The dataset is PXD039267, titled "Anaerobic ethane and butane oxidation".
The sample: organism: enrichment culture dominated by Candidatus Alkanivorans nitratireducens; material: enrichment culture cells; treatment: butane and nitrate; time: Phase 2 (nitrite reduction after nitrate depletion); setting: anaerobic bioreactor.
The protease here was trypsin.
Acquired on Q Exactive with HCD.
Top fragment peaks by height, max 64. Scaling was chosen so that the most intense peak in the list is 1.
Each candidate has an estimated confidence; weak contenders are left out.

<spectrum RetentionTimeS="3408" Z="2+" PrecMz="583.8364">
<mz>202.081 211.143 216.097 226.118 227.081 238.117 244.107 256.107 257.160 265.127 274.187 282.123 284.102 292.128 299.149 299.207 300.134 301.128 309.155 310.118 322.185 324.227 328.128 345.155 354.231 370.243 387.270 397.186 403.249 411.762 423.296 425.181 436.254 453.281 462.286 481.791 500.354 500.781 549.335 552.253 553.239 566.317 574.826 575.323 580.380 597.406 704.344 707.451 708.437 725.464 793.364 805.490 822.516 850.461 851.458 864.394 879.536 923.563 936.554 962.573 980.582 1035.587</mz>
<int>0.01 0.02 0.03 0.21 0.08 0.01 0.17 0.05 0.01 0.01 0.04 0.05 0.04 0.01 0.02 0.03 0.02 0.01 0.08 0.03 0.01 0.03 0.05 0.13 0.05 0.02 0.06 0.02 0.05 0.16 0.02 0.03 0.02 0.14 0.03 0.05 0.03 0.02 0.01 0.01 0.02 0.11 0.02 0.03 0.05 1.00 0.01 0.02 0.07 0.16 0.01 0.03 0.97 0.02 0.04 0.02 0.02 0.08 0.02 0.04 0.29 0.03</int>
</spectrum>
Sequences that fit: {"WGTPQPILVR": 0.99}
Error: -2.2 ppm
Explained intensity: 81%
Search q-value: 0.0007
Precursor neutral mass: 1165.658 Da
Stretches of unproven order: V9-R10
Annotation: 211.143 internal PI, 226.118 internal PQ, 244.107 b2, 257.160 y2-NH3, 274.187 y2, 299.207 y5^2, 324.227 internal PIL, 345.155 b3, 370.243 y3-NH3, 387.270 y3, 403.249 y7-NH3^2, 411.762 y7^2, 423.296 internal PILV, 436.254 internal PQPI, 453.281 y8-H2O^2, 462.286 y8^2, 481.791 y9-H2O^2, 500.354 y4, 549.335 internal PQPIL, 552.253 b5-H2O, 553.239 b5-NH3, 574.826 p-H2O^2, 575.323 p-NH3^2, 580.380 y5-NH3, 597.406 y5, 708.437 y6-NH3, 725.464 y6, 805.490 y7-NH3, 822.516 y7, 923.563 y8, 962.573 y9-H2O, 980.582 y9